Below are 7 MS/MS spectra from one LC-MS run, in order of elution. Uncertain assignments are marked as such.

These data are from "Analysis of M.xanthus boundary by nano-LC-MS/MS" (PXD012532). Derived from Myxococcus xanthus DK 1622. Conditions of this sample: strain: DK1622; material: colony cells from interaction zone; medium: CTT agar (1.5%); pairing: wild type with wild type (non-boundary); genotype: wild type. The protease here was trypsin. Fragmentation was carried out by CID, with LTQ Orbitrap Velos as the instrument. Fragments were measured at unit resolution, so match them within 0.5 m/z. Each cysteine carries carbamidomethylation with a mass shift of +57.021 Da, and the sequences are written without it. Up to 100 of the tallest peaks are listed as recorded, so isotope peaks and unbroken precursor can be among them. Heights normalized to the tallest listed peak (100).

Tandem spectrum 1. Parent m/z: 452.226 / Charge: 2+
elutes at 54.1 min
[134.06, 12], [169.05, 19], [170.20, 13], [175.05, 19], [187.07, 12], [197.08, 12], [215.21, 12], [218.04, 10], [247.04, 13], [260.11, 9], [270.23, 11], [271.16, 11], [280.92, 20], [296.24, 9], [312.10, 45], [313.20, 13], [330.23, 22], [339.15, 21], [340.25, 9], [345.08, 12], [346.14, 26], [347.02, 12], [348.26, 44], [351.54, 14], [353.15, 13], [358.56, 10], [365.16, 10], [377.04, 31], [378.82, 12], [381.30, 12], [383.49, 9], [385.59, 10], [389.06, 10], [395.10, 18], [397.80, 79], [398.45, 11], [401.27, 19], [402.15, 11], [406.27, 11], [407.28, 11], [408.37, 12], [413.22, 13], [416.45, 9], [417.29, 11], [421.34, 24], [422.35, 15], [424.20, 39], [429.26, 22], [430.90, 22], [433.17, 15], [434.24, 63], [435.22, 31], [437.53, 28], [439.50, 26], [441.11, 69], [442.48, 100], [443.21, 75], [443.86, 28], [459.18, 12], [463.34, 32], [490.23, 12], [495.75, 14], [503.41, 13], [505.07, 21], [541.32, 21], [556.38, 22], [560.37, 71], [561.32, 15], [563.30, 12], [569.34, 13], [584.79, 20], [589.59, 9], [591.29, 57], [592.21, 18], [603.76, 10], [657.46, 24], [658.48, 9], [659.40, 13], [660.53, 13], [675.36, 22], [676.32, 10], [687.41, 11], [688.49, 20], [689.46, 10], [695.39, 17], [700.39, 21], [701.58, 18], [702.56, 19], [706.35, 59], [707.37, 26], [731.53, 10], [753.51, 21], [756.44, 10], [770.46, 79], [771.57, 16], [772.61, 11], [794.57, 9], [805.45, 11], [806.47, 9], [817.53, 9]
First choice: AQLQDTLD - good, 95%
Chemical formula: C37H62N10O16
Theoretical neutral mass: 902.4345 Da
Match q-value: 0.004
From protein: Uncharacterized protein (MXAN_0572, Q1DET2)
Position in protein: 208-215
Order taken from the database: A1-L3
Annotation: y1 at 134.06, y2 at 247.04, b3-17 at 296.24, y3 at 348.26, b4 at 441.11, parent-18^2+ at 443.21, y4 at 463.34, b5 at 556.38, y5 at 591.29, y5 isotope at 592.21, b6 at 657.46, b6 isotope at 658.48, b7 at 770.46, b7 isotope at 771.57

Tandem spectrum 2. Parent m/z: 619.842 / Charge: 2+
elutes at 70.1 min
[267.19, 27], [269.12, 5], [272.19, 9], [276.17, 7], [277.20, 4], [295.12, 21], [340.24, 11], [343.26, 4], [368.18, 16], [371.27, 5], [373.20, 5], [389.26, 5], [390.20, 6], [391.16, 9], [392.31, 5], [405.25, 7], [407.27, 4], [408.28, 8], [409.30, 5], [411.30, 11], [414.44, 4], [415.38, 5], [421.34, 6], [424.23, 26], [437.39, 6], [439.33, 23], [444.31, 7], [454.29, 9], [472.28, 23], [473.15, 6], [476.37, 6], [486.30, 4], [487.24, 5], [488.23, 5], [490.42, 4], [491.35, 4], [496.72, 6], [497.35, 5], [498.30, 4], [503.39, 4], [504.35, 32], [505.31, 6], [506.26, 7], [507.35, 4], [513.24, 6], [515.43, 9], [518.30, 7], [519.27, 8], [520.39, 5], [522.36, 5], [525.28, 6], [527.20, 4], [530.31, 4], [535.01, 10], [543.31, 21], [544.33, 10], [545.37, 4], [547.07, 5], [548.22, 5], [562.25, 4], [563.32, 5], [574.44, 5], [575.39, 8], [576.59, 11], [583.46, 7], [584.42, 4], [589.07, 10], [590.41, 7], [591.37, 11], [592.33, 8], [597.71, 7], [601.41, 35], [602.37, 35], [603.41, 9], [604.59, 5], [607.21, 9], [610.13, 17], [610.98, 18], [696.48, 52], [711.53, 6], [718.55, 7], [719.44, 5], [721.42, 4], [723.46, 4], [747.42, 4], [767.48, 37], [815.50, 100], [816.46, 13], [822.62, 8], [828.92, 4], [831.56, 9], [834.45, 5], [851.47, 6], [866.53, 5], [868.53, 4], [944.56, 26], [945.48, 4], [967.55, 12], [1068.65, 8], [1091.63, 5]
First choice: GISDVAPDLVPR - firm, 99%
Chemical formula: C54H91N15O18
Theoretical neutral mass: 1237.6667 Da
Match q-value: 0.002
From protein: Aminotransferase (MXAN_3386, Q1D6Z0)
Position in protein: 216-227
Order taken from the database: S3-D4, P7-L9, P11-R12
Annotation: y2 at 272.19, y3 at 371.27, b4 at 373.20, a5 at 444.31, b5-18 at 454.29, b5 at 472.28, b5 isotope at 473.15, b6-18 at 525.28, y10^2+ at 535.01, b6 at 543.31, y11^2+ at 591.37, parent-18^2+ at 610.98, y6 at 696.48, y7 at 767.48, y8 at 866.53, b9 at 868.53, b10 at 967.55, y10 at 1068.65

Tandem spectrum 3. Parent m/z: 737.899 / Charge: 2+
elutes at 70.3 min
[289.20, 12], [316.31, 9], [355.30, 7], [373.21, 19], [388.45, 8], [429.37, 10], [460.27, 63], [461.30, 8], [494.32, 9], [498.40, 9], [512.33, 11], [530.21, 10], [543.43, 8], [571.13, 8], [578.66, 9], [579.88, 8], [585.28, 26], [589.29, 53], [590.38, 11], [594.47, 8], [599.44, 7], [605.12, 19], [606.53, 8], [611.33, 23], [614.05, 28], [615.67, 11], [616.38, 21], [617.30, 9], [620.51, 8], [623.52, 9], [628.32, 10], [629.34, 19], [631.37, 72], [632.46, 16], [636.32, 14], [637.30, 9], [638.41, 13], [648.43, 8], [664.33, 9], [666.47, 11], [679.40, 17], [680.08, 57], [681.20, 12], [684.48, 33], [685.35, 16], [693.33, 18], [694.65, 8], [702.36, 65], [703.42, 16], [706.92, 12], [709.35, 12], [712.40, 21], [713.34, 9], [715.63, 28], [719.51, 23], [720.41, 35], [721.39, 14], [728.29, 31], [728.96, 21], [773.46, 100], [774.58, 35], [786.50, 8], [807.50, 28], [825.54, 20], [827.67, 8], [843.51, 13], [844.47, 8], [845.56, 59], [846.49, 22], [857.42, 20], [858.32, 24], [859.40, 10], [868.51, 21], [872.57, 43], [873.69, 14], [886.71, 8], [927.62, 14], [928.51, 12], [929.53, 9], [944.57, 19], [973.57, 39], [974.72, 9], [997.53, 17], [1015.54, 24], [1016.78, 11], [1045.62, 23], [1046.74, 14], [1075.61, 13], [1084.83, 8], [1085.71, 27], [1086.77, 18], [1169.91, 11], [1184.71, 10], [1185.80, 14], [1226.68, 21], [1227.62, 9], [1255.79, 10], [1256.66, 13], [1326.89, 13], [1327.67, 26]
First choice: FTGPVTVALESPTR - firm, 99%
Chemical formula: C66H107N17O21
Theoretical neutral mass: 1473.7827 Da
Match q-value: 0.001
From protein: Uncharacterized protein (MXAN_1372, Q1DCJ4)
Position in protein: 189-202
Order taken from the database: G3-V5, A8-L9, P12-R14
Annotation: y3-18 at 355.30, y3 at 373.21, y4 at 460.27, y4 isotope at 461.30, b6-18 at 585.28, y5 at 589.29, y5 isotope at 590.38, y12^2+ at 614.05, y13^2+ at 664.33, y6 or b7 at 702.36, parent-18^2+ at 728.96, y7 at 773.46, y7 isotope at 774.58, b9-18 at 868.51, y8 at 872.57, y8 isotope at 873.69, b9 at 886.71, y9 at 973.57, y9 isotope at 974.72, b10-18 at 997.53, b10 at 1015.54, y12 at 1226.68, y12 isotope at 1227.62, y13 at 1327.67

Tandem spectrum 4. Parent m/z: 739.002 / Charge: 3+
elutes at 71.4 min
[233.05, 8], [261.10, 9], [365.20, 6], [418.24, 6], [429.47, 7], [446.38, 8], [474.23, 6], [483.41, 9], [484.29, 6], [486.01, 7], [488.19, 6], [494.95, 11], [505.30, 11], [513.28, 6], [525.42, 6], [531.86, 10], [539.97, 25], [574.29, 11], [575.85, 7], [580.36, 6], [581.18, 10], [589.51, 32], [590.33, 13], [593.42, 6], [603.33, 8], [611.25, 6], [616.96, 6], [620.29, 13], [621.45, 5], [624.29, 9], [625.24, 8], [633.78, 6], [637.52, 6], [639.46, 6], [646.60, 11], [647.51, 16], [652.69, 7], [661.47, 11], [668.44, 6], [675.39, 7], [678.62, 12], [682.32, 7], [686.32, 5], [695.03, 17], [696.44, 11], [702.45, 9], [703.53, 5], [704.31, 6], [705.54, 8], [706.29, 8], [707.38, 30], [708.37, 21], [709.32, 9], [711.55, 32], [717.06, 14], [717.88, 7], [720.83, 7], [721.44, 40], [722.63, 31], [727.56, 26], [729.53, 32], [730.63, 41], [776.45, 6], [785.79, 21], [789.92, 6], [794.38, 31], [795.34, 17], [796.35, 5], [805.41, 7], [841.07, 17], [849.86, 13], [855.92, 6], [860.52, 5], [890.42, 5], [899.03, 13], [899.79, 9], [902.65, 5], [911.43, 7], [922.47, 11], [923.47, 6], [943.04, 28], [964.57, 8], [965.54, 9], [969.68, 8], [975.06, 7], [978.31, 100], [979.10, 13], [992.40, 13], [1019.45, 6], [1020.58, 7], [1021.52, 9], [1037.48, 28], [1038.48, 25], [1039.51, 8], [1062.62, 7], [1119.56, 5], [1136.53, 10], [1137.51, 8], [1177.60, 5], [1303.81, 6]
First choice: QGHAPWQCLVDQ(deam)SSDSSVGR - fair, 65% / QGHAPWQCLVDQSSDSSVGR selected as M+1 - speculative, 15% / QGHAPWQ(deam)CLVDQSSDSSVGR - speculative, 10%
From protein: 5'-nucleotidase family protein (MXAN_2661, Q1D8Z3)
Position in protein: 570-589
Annotation (best match): y4 at 418.24, b8^2+ at 483.41, y5 at 505.30, b9^2+ at 539.97, b10^2+ at 589.51, y6-17 at 603.33, y6 at 620.29, y6 isotope at 621.45, b12-18^2+ at 702.45, y7 at 707.38, b12^2+ at 711.55, y8-18 at 776.45, y8 at 794.38, y8 isotope at 795.34, b7 at 805.41, b15^2+ at 855.92, y16^2+ at 911.43, b17^2+ at 943.04, b8 at 965.54, b18^2+ at 992.40, b10 at 1177.60

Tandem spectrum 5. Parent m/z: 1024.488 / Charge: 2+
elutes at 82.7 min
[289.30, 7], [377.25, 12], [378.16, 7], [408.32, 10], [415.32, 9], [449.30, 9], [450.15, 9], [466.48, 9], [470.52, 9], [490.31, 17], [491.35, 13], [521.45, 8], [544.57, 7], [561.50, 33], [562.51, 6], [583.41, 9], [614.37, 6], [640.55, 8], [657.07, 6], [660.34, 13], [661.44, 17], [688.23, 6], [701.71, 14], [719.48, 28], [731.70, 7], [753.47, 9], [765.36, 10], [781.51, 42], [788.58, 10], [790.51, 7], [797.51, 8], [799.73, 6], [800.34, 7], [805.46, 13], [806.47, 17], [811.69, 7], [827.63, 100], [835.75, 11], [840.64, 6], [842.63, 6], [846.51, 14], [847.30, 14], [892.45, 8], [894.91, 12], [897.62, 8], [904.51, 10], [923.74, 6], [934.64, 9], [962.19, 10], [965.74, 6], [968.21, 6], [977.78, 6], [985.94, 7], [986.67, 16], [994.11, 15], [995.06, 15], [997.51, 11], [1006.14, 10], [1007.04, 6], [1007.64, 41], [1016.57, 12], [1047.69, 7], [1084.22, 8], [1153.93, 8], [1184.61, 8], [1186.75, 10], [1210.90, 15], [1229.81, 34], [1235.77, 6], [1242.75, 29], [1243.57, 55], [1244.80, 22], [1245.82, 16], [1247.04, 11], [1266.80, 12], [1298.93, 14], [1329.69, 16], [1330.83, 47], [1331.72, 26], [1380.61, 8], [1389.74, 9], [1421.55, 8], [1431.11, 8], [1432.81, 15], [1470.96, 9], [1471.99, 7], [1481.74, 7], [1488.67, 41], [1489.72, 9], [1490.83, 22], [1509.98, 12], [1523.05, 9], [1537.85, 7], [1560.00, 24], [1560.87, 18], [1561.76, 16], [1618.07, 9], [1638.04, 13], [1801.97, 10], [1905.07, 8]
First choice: FNDIAGTSPADLWVAGDNGK - fair, 80%
Annotation: b3 at 377.25, y4-18 at 415.32, y5 or b4 at 490.31, y6 or b5 at 561.50, y7 at 660.34, b7 at 719.48, b8-18 at 788.58, b8 at 806.47, y17-18^2+ at 827.63, y8 at 846.51, b12-18 at 1184.61, y12 at 1242.75, y13 at 1329.69

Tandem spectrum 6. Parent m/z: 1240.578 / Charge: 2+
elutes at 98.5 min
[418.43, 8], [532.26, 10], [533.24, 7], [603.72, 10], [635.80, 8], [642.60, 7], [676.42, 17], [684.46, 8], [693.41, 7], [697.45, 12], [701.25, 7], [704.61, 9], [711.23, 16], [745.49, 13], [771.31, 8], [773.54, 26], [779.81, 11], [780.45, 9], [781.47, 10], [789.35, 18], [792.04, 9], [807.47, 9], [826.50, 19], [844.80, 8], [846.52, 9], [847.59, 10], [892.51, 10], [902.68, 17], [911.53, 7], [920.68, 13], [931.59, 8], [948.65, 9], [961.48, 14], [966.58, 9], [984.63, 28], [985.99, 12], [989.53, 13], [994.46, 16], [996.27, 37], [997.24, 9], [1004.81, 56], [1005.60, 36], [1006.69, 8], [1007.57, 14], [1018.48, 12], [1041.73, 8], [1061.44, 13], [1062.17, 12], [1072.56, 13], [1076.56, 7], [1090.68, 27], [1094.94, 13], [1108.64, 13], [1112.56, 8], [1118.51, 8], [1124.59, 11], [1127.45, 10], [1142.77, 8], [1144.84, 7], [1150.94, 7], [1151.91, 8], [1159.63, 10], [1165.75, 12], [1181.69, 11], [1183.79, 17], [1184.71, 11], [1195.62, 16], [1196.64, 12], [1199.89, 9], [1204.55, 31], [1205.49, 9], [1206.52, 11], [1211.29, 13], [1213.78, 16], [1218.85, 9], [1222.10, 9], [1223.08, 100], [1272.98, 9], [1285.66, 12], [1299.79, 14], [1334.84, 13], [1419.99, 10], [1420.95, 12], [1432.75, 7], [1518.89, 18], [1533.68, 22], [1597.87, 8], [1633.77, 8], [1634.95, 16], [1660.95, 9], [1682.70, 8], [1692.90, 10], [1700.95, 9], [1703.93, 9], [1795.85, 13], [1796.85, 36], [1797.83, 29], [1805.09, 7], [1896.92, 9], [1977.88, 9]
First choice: DELLPFMDGYDAQGFTFNTLGK selected as M+1 - firm, 98%
Chemical formula: C113H163N25O36S
Theoretical neutral mass: 2478.1413 Da
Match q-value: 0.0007
From protein: Lipoprotein (MXAN_6709, Q1CXP7)
Position in protein: 254-275
Order taken from the database: D1-E2, P5-M7, G14-F15, T16-F17, T19-K22
Annotation: y4 at 418.43, y5 at 532.26, b6-18 at 697.45, y7 at 780.45, b7 at 846.52, b8 at 961.48, y9-18 at 966.58, y9 at 984.63, y18-18^2+ at 996.27, y18^2+ at 1004.81, b9 at 1018.48, y10 at 1112.56, y20^2+ at 1118.51, y11-18 at 1165.75, b10 at 1181.69, y11 at 1183.79, y11 isotope at 1184.71, y14 at 1518.89, y15 at 1633.77

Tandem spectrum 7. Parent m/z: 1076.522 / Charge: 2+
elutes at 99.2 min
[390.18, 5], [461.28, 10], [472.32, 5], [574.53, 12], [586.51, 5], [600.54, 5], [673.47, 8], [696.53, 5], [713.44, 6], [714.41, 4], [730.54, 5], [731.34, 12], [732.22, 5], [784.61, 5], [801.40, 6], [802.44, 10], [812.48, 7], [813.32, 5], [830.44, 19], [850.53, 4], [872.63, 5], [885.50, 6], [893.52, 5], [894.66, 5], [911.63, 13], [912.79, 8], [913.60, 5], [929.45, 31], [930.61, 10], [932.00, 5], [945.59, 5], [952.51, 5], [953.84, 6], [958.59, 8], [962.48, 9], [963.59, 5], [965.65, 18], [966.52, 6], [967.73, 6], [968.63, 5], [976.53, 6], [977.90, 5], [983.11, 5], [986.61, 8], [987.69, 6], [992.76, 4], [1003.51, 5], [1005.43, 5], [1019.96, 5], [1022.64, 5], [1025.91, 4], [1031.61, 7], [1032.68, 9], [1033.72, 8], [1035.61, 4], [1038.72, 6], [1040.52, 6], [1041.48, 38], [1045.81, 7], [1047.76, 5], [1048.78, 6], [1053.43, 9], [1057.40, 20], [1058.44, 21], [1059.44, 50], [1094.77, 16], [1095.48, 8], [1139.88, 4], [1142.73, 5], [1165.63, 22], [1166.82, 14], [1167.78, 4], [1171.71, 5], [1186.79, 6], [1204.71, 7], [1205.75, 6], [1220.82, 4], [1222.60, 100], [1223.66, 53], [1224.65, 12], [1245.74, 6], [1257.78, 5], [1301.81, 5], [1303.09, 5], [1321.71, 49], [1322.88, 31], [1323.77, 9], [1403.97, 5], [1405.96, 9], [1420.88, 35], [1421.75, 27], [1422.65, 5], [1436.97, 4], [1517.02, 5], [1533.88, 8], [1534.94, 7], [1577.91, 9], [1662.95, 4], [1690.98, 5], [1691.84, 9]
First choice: AQSSDEIVVGAEYEVLANTR selected as M+1 - good, 90%
Chemical formula: C91H147N25O35
Theoretical neutral mass: 2150.0491 Da
Order taken from the database: A1-Q2, S3-D5, N18-R20
Annotation: y3 at 390.18, y4 at 461.28, b5-17 at 472.32, y10-18^2+ or y5 at 574.53, y6 at 673.47, b7-18 at 713.44, b7 at 731.34, b7 isotope at 732.22, y7 at 802.44, b8-18 at 812.48, b8 at 830.44, b9-18 at 911.63, b9-18 isotope at 912.79, b9 at 929.45, b9 isotope at 930.61, y8 at 965.65, y8 isotope at 966.52, y18^2+ at 976.53, b10 at 986.61, b10 isotope at 987.69, b11 at 1057.40, y9 at 1094.77, y10 at 1165.63, y10 isotope at 1166.82, y11-18 at 1204.71, y11-18 isotope at 1205.75, y11 at 1222.60, y11 isotope at 1223.66, y12 at 1321.71, y12 isotope at 1322.88, y13 at 1420.88, y13 isotope at 1421.75, y14 at 1533.88, y14 isotope at 1534.94, b15 at 1577.91, y15 at 1662.95, b16 at 1690.98